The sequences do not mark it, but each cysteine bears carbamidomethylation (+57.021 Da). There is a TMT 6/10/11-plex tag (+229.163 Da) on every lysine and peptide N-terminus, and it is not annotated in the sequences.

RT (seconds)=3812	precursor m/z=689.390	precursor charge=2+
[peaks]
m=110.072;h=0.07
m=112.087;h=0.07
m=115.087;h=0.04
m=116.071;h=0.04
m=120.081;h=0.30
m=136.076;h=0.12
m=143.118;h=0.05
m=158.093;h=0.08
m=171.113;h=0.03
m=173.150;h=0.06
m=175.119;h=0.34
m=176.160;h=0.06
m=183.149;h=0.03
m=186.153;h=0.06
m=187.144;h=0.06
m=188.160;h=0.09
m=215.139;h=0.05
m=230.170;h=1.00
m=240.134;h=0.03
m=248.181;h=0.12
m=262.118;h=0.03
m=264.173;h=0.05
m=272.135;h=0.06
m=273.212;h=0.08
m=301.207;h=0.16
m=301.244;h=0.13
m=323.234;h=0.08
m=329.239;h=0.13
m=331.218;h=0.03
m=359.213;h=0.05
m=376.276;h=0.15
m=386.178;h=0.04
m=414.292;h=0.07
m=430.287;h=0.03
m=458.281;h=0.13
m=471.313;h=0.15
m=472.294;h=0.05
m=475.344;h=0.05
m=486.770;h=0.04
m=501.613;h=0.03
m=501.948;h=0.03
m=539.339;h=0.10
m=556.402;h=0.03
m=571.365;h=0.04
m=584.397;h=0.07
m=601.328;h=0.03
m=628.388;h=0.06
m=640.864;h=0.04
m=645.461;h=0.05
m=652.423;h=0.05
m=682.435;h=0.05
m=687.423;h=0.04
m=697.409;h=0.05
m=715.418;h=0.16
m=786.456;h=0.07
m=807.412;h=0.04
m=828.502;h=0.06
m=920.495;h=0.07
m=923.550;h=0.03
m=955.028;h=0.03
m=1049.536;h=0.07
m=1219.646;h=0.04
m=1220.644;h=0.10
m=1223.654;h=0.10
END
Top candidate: VELGSIFNNR
Conf.: very strong
Runners-up: n/a
Theoretical neutral mass: 1376.7615 Da | Intensity explained: 51% | Bond coverage: 7 of 9 | Species: Synechococcus elongatus | Neutral mass: 1376.765 Da
Explained peaks:
112.087,R-NH3 immonium
120.081,F immonium
158.093,y1-NH3
175.119,y1
230.170,cleaved tag
272.135,y2-NH3
301.244,a1
329.239,b1
386.178,y3-NH3
430.287,a2
458.281,b2
571.365,b3
628.388,b4
687.423,a5
697.409,b5-H2O
715.418,b5
807.412,y7
828.502,b6
920.495,y8
1049.536,y9

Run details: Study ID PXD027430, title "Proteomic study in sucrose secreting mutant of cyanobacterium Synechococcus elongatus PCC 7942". Species: Synechococcus elongatus PCC 7942 = FACHB-805. The sample: strain: PCC 7942. For digestion, trypsin was used. Source instrument: Q Exactive HF.